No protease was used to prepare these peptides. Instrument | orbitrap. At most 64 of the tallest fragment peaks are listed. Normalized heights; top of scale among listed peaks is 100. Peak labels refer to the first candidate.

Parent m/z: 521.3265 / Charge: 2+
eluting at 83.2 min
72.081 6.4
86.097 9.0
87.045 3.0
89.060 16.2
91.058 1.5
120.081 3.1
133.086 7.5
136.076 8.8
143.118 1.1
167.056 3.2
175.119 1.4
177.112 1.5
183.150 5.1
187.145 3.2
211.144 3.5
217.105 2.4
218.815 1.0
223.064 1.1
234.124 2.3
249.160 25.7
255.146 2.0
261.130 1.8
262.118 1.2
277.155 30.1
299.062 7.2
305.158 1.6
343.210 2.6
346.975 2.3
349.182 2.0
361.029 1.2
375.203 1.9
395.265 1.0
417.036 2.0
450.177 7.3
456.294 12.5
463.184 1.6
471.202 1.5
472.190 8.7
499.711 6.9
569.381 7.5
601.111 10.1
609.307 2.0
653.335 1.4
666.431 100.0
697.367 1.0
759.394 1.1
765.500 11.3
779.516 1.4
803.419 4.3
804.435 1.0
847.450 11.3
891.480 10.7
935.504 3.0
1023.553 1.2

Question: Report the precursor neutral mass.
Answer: Neutral mass: 1040.638 Da; formula: (m/z − 1.00728) × 2.

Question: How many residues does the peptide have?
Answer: The peptide is 9 residues long.

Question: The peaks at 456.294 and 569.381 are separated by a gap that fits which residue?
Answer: The two peaks differ by 113.087; this matches leucine or isoleucine (L/I), residue mass 113.084.

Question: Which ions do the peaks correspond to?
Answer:
175.119  y1 +R
343.210  y3 +AP
456.294  y4 +L
569.381  y5 +I
666.431  y6 +P
765.500  y7 +V
277.155  b2 +YL
255.146  y2-NH3
249.160  a2
183.150  int(PI-CO)
211.144  int(PI)
395.265  int(PILA)
72.081  imm V
86.097  imm L/I
136.076  imm Y

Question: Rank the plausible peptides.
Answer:
- YLVPILAPR	99%

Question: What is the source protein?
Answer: ADP-ribosylation factor-like protein 6-interacting protein 1 (ARL6IP1, Q15041), residues 82 to 90.

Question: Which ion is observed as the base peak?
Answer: The peak at m/z 666.431 is y6: the last 6 residues (PILAPR), charge 1+.

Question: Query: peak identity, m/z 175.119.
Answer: m/z 175.119 corresponds to y1, i.e. the last residue (R), charge 1+.